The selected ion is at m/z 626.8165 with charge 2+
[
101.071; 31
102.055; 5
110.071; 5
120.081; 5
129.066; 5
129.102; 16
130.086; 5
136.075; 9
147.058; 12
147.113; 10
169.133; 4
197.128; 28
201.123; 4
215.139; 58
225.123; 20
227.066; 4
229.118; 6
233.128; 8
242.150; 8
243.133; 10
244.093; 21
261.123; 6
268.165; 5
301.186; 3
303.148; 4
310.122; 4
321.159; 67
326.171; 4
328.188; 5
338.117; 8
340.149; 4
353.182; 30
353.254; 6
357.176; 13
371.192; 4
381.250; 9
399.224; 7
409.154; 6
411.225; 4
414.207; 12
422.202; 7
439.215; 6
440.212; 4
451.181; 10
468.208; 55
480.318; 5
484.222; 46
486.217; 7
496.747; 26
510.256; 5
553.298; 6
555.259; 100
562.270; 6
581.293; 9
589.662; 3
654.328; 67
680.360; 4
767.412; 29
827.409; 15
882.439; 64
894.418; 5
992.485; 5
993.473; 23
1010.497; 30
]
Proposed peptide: ELQDLVAYC(+71.04)K, probability 0.90
Molecular formula: C55H89N13O18S
Calculated mass: 1251.6169 Da
Mass error: +1.2 ppm
Share of listed intensity explained: 81%
Cleavages seen: 8 of 9
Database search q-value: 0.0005
Order not fixed by the main ion series: E1-L2
Fragment ions: 101.07 [imm(Q)] | 102.06 [a1] | 129.10 [y1-H2O] | 130.09 [y1-NH3] | 136.08 [imm(Y)] | 147.11 [y1] | 201.12 [internal DL-CO] | 215.14 [a2] | 225.12 [b2-H2O] | 229.12 [internal DL] | 242.15 [internal LQ] | 243.13 [b2] | 244.09 [internal QD] | 303.15 [y2-H2O] | 310.12 [internal YC(+71.04)-CO] | 321.16 [y2] | 328.19 [internal DLV] | 338.12 [internal YC(+71.04)] | 353.18 [b3-H2O] | 357.18 [internal LQD] | 371.19 [b3] | 399.22 [internal DLVA] | 409.15 [internal AYC(+71.04)] | 468.21 [b4-H2O] | 484.22 [y3] | 486.22 [b4] | 496.75 [y8-H2O++] | 555.26 [y4] | 581.29 [b5-H2O] | 654.33 [y5] | 680.36 [b6-H2O] | 767.41 [y6] | 882.44 [y7] | 992.49 [y8-H2O] | 993.47 [y8-NH3] | 1010.50 [y8]

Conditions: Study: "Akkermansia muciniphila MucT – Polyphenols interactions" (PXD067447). The analysed material came from Akkermansia muciniphila ATCC BAA-835. The sample: strain: MucT (ATCC BAA-835); material: cells; medium: basal medium; treatment: vehicle control; time: 21 h. Protease used: trypsin. Setup: Orbitrap Exploris 480, HCD.